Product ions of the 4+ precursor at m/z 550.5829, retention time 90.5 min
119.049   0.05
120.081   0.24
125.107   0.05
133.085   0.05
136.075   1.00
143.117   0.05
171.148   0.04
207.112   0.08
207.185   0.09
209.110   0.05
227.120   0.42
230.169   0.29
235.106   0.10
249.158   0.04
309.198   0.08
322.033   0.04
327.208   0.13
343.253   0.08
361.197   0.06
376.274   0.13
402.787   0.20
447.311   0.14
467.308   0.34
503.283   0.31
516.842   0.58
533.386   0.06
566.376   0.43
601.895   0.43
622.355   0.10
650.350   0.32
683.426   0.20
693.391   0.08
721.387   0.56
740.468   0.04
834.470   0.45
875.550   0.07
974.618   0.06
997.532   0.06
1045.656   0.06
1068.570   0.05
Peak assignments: 376.274: y1 +K[TMT6plex], 447.311: y2 +A, 402.787: y3(2+) +K[TMT6plex], 467.308: y4(2+) +E, 516.842: y5(2+) +V, 566.376: y6(2+) +V, 601.895: y7(2+) +A, 683.426: y8(2+) +Y, 343.253: b1 +[TMT6plex]-L, 503.283: b2 +C[Carbamidomethyl], 650.350: b3 +F, 721.387: b4 +A, 834.470: b5 +L, 997.532: b6 +Y, 1068.570: b7 +A, 622.355: a3, 693.391: a4, 207.112: int. YA-28, 235.106: int. YA, 120.081: imm F, 136.075: imm Y, 230.169: intact tag
Peptide candidates:
1) [TMT6plex]-LC[Carbamidomethyl]FALYAVVEK[TMT6plex]AK[TMT6plex], probability 99%
PTMs: a TMT 6/10/11-plex tag on the N-terminus, carbamidomethylation on C2, a TMT 6/10/11-plex tag on K11 and a TMT 6/10/11-plex tag on K13; Elemental formula: C95[13C]12H174N19[15N]3O24S; Theoretical neutral mass: 2198.3106 Da; Mass error: -3.7 ppm; Matched intensity: 81%; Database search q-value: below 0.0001; Precursor neutral mass: 2198.302 Da

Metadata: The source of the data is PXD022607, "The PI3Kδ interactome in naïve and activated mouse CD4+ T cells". Sample from Mus musculus. Recorded for this sample: material: CD4+ T cell blasts; extract: streptavidin affinity purification; mixed: p110δ-AviTag vs control pull-down, unstimulated vs TCR-stimulated. Proteins were subjected to digestion with trypsin. Mass spectrometer: Q Exactive Plus. Fragmentation method: HCD.